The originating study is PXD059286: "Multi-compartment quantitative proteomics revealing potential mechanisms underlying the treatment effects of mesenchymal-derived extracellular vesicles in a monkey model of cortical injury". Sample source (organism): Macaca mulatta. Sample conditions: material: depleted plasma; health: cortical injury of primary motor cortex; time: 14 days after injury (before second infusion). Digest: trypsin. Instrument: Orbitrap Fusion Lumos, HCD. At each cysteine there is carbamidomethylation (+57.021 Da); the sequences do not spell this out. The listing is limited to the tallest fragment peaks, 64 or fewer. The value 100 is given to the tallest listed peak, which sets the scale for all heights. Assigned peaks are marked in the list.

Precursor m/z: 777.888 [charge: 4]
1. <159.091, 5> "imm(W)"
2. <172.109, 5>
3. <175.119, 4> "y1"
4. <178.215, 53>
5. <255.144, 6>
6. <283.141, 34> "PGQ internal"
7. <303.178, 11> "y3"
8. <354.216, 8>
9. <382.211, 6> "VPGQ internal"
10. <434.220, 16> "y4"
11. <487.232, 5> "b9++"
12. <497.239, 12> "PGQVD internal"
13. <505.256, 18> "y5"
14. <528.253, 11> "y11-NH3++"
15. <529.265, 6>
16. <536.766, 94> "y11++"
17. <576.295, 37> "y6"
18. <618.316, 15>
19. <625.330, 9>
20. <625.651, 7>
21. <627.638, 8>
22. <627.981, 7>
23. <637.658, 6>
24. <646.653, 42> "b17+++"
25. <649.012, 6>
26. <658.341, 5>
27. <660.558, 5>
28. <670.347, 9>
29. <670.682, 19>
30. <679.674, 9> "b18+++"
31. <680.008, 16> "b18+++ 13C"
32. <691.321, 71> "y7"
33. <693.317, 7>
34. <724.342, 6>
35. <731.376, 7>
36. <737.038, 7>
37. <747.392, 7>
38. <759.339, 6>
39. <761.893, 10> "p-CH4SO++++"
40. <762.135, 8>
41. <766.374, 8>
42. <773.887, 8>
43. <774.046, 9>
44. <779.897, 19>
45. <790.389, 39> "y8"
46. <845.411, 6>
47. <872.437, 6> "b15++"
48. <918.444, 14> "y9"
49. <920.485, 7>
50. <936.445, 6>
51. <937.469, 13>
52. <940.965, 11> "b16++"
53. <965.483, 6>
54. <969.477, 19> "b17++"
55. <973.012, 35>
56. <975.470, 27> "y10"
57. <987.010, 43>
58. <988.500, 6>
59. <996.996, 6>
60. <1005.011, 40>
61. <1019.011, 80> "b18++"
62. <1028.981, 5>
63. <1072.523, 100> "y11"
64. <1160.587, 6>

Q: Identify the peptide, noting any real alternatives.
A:
#1 TSAGM(ox)RQPQLISRDWHGVPGQVDAAMAGR (prob. 99%)

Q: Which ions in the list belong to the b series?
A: b9, b15, b16, b17 and b18.

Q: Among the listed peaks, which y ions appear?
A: y1, y3, y4, y5, y6, y7, y8, y9, y10 and y11.

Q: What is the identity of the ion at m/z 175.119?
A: The m/z 175.119 peak is y1, meaning the last residue (R), charge 1+.

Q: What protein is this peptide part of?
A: Vitronectin (EGK_08321, G7NGJ1), residues 335 to 363; the same sequence is also encoded elsewhere (other genes: 1).